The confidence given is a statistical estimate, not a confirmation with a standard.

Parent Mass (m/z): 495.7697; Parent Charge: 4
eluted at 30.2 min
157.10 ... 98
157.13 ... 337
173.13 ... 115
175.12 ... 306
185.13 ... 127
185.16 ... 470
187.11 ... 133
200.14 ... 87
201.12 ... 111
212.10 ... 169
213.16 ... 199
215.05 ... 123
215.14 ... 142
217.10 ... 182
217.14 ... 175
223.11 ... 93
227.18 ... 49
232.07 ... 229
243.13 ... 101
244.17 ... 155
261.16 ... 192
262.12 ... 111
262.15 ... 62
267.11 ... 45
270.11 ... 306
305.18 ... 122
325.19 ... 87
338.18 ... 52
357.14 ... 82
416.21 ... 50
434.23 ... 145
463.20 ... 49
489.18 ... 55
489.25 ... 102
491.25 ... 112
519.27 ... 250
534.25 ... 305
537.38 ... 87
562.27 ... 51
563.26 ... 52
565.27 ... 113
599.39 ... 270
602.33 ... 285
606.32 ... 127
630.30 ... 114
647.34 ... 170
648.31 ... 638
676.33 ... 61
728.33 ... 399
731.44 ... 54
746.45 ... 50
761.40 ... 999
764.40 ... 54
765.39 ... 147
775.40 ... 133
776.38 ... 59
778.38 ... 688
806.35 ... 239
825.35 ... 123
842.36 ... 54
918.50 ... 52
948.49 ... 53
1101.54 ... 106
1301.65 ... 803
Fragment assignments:
ion	m/z
a2+	215.14
b2+	243.13
y5+	599.39
y6+	746.45
b6+	765.39
y8+	918.50
b8-NH3+	948.49
Leading candidate: IEKEHQISPGDFPNLKK
Posterior probability: 90%
PTMs: none
Chemical formula: C89H142N24O27
Theoretical neutral mass: 1979.0476 Da
Precursor mass error: +1.0 ppm
Share of listed intensity explained: 7%
Backbone bonds with an ion: 5 of 16
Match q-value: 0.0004
Neutral mass: 1979.050 Da

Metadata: Conditions of this sample: organism: Carassius carassius. Proteins were digested with trypsin. MS used: Q Exactive.